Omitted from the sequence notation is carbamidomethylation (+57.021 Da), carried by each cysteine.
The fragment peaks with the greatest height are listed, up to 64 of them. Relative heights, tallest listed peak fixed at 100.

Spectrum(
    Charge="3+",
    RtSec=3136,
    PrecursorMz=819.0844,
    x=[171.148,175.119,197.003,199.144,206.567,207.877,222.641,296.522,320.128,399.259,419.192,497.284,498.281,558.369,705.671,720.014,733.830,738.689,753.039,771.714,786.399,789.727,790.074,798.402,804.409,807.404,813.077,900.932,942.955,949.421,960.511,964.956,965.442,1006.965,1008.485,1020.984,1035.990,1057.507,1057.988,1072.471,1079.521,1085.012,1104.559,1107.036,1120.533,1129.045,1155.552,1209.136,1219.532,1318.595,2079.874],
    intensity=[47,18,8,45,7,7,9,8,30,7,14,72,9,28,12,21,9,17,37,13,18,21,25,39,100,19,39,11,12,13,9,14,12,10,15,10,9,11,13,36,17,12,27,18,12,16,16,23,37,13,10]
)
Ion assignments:
m/z 175.119: y1 +R
m/z 558.369: y5
m/z 960.511: y9
m/z 1104.559: y11 +GS
m/z 964.956: y18^2
m/z 1079.521: y20^2 +TK
m/z 720.014: y20^3
m/z 1129.045: y21^2 +V
m/z 753.039: y21^3
m/z 199.144: b2 +VV
m/z 399.259: b4 +VT
m/z 949.421: b18^2
m/z 1120.533: y21-NH3^2
m/z 171.148: a2
m/z 813.077: precursor-H2O^3
Sequence: VVVTKENTTIVEGSGETDKIAAR with a calcium ion in place of two protons (+37.947 Da) (unlocalised) (possible, 40%)
Observed mass: 2454.231 Da

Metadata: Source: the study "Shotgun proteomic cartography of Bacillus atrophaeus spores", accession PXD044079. Source species: Bacillus atrophaeus ATCC 9372. Conditions of this sample: strain: ATCC 9372; material: spores; extract: SDS-PAGE single band, trypsin digest. Proteins were proteolysed with trypsin. Instrument | Q Exactive HF.